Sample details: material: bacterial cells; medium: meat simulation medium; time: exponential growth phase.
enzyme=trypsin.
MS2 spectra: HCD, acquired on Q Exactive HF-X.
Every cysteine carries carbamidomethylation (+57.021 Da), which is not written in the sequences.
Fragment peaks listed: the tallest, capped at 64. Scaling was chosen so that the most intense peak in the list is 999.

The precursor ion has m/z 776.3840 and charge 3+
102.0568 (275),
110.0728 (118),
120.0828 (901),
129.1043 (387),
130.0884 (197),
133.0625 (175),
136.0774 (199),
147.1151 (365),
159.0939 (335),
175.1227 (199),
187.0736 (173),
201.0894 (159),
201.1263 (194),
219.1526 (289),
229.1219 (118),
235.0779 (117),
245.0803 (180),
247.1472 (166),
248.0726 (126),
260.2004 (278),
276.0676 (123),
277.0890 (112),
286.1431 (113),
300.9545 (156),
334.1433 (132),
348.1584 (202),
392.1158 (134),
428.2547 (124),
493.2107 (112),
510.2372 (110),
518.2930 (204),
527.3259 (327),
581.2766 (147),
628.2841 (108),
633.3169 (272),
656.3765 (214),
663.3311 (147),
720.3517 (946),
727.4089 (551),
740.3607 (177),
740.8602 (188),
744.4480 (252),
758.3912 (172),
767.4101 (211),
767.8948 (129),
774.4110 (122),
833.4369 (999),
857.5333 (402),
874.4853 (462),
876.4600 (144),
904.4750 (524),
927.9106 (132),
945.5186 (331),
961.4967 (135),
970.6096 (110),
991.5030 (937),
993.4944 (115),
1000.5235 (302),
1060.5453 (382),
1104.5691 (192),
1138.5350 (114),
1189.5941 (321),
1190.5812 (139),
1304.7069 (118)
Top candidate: KADLVEAFADEM(+15.99)SALSDEELK
Confidence: 99%
PTMs: oxidation on M12; Chemical formula: C99H159N23O39S; Theoretical neutral mass: 2326.0886 Da; Matched intensity: 65%; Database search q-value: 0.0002; Measured neutral mass: 2326.130 Da; Order taken from the database: K1-L4
Interpreted peaks: immonium E = 102.06 | immonium F = 120.08 | y1-H2O = 129.10 | y1-NH3 = 130.09 | y1 = 147.12 | int. AD = 187.07 | int. EA = 201.09 | int. LS = 201.13 | int. DL = 229.12 | int. M(+15.99)S = 235.08 | int. DE = 245.08 | y2 = 260.20 | int. EM(+15.99) = 277.09 | int. FAD = 334.14 | int. EAF = 348.16 | int. DEM(+15.99) = 392.12 | b4 = 428.25 | y4 = 518.29 | b5 = 527.33 | y5 = 633.32 | b6 = 656.38 | y6 = 720.35 | b7 = 727.41 | y7 = 833.44 | b8 = 874.49 | y8 = 904.48 | b9 = 945.52 | y9 = 991.50 | b10 = 1060.55 | y10 = 1138.54 | b11 = 1189.59